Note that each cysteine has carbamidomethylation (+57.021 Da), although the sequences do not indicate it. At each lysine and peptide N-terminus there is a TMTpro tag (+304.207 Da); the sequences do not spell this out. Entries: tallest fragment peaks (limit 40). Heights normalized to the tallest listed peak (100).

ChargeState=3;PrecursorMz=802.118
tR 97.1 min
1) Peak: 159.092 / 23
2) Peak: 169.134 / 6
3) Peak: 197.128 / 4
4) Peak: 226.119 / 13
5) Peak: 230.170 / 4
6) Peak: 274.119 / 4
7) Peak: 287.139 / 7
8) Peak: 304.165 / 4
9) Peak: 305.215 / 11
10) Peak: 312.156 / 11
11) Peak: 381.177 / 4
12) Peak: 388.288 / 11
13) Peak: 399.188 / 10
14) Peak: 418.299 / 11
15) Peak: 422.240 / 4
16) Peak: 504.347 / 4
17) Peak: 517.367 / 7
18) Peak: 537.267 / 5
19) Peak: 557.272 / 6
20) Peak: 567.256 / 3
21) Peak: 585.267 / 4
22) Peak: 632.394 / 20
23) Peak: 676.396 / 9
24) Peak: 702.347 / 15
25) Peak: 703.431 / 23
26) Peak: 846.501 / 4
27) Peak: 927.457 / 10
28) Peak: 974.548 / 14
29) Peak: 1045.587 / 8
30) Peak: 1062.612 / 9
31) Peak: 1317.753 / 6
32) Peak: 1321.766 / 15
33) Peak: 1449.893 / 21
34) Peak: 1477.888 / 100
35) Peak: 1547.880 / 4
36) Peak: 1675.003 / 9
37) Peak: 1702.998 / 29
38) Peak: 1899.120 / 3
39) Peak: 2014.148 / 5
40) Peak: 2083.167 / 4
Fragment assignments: immonium W = 159.092; int PV-CO = 169.134; int PV = 197.128; int PQ = 226.119; int SW = 274.119; y2 = 304.165; cleaved tag = 305.215; int PVD = 312.156; int PVDS = 399.188; b1 = 418.299; int PQPV = 422.240; int AK = 504.347; b2 = 517.367; int PQPVD = 537.267; int PVDSW = 585.267; b3 = 632.394; int GDAK = 676.396; y6 = 702.347; b4 = 703.431; y8 = 927.457; b7 = 974.548; b8 = 1045.587; a9 = 1449.893; b9 = 1477.888; a11 = 1675.003; b11 = 1702.998; b13 = 1899.120; b14 = 2014.148; b15-H2O = 2083.167
Hits:
  LVDAVGDAKPQPVDSWV: confident
PTMs: only the fixed ones | Intensity explained: 84% | Order not fixed by the main ion series: V5-D7, P10-Q11, P12-V13, W16-V17

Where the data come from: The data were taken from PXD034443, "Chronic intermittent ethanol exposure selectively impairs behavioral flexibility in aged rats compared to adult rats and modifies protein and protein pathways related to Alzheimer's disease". Source species: Rattus norvegicus. Sample conditions: material: hippocampus; time: young adult (8 weeks old at start); tmt mix: ethanol gavage and water gavage rats; fraction: 2. Digestion protease: trypsin. Instrument used: Q Exactive HF.